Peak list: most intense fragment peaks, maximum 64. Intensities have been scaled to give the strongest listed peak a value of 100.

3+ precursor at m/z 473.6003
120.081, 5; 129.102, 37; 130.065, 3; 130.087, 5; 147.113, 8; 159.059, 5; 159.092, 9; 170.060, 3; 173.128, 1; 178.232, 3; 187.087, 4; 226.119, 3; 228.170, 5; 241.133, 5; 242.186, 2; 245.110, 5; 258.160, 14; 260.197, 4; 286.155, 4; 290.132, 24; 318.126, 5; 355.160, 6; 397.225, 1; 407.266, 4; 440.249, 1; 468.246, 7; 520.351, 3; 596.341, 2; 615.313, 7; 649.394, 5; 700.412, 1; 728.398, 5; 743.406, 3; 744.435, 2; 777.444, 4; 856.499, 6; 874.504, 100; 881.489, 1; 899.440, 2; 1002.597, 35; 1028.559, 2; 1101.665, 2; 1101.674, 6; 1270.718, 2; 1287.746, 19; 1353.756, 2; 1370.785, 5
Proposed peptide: MWVKPQEIFLK
Estimated confidence: toss-up, 60%
Close rivals: MWVKPQEIFIK (toss-up, 40%)
The I/L forms fit the peaks equally well.
Observed mass: 1417.779 Da
Fragment ions for the first candidate:
ion	m/z
y7	874.50
y1-18	129.10
y8	1002.60
a2	290.13
y10	1287.75
internal WV-28	258.16
imm. W	159.09
y1	147.11
internal PQEI	468.25
internal PQEIF	615.31
internal PQE	355.16
y7-18	856.50
b2	318.13
y1-17	130.09
y5	649.39
imm. F	120.08
internal VK	228.17
internal PQEIFL	728.40
y3	407.27
y6	777.44
y2	260.20
internal WV	286.16
internal PQ	226.12
y4	520.35
b7	899.44
y9	1101.67
y2-18	242.19
y10-17	1270.72

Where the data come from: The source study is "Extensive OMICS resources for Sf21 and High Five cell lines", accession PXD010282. Organisms in this study: Spodoptera frugiperda and Trichoplusia ni. Experimental condition: strain: High Five; material: cells; extract: tryptic peptides, high pH reversed-phase prefractionated; method: MaxQuant Andromeda peak list, HCD FTMS. The enzyme used for digestion was trypsin. Processing: isotope clusters collapsed and converted to charge 1; other peaks left as measured.